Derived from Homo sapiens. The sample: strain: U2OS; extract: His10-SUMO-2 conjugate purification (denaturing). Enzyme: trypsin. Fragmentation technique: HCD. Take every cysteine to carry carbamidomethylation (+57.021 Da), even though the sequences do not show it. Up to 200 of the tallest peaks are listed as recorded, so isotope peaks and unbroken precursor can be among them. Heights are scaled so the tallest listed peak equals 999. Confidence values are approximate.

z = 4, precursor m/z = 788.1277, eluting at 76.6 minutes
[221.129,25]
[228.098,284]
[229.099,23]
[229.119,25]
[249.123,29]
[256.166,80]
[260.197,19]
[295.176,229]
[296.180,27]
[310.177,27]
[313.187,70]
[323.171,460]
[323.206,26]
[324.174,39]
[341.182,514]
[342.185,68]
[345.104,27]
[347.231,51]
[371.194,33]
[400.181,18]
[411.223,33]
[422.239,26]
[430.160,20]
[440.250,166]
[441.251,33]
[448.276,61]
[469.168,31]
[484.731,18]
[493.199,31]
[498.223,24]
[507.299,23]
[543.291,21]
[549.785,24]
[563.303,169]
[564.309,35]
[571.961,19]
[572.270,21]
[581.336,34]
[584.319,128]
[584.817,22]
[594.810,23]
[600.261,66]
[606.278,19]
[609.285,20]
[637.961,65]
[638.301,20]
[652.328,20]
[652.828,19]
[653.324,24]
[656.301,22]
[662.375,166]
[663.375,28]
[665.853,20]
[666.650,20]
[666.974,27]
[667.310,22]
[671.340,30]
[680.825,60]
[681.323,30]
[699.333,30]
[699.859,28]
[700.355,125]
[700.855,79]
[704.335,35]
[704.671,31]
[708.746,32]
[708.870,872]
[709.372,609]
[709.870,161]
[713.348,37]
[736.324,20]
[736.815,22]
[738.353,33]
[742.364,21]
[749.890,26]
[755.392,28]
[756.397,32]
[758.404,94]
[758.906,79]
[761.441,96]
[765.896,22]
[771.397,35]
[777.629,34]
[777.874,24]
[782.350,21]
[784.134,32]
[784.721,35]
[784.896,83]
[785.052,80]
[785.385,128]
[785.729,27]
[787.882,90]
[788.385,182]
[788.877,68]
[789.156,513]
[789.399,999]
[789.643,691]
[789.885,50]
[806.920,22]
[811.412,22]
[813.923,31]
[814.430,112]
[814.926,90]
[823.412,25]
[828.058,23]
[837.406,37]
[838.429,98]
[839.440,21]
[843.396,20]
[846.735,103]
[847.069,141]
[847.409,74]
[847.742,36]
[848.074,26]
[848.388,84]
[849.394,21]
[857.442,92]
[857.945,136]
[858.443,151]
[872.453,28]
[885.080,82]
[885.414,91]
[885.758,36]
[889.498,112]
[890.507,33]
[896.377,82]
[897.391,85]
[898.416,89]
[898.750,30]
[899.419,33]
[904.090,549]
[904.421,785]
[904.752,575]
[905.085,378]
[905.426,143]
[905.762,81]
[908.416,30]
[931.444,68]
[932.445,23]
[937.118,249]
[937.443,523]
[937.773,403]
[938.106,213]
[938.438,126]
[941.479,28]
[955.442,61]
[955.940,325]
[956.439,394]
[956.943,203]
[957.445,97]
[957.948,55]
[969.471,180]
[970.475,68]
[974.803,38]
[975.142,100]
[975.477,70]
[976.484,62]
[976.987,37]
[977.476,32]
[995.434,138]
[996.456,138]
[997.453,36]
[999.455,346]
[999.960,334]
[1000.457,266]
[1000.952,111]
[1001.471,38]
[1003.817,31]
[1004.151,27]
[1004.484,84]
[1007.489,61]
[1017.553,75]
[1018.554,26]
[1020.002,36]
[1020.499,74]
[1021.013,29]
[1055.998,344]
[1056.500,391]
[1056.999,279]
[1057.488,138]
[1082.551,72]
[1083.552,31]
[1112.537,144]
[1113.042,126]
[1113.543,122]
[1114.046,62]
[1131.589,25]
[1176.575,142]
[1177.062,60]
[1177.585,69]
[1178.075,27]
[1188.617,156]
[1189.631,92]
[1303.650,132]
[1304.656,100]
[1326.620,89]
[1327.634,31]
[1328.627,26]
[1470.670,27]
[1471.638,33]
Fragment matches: y7 = 848.388, y16 2+ = 955.940, y17 2+ = 999.455, y18 2+ = 1055.998, y18 3+ = 704.335, y19 2+ = 1112.537, y21 2+ = 1176.575, y21 3+ = 784.721, y23 3+ = 846.735, y24 3+ = 885.080, y25 3+ = 904.090, y26 3+ = 937.118, y27 3+ = 974.803, y28 3+ = 1003.817, b2 = 228.098, b3 = 341.182, b4 = 440.250, y15-H2O 2+ = 898.416, b3-H2O = 323.171, b4-H2O = 422.239, b10-H2O = 908.416, a3 = 313.187, int(EGAI) = 371.194, int(SPSQ) = 400.181, b2 iso1 = 229.099, b3-H2O iso1 = 324.174, b3 iso1 = 342.185, b4 iso1 = 441.251, y18 3+ iso1 = 704.671, y21 3+ iso1 = 785.052, y21 3+ iso2 = 785.385, y23 3+ iso1 = 847.069, y23 3+ iso2 = 847.409, y23 3+ iso3 = 847.742, y7 iso1 = 849.394, y24 3+ iso1 = 885.414, y25 3+ iso1 = 904.421, y25 3+ iso2 = 904.752, y25 3+ iso3 = 905.085, y16 2+ iso1 = 956.439, y16 2+ iso2 = 956.943, y16 2+ iso3 = 957.445, y27 3+ iso1 = 975.142, y27 3+ iso2 = 975.477, y17 2+ iso1 = 999.960, y17 2+ iso2 = 1000.457, y17 2+ iso3 = 1000.952, y28 3+ iso1 = 1004.151, y28 3+ iso2 = 1004.484, y18 2+ iso1 = 1056.500, y18 2+ iso2 = 1056.999, y19 2+ iso1 = 1113.042, y19 2+ iso2 = 1113.543, y19 2+ iso3 = 1114.046
Candidate peptides:
#1 [+43.0058]-PSLVGDGEGAILSPSQKPHICDHCSAAFR (good, 90%)
Formula: C133H209N41O44S2
Calculated mass: 3148.4819 Da
Mass error: -0.1 ppm
Bond coverage: 12 of 28
Precursor neutral mass: 3148.482 Da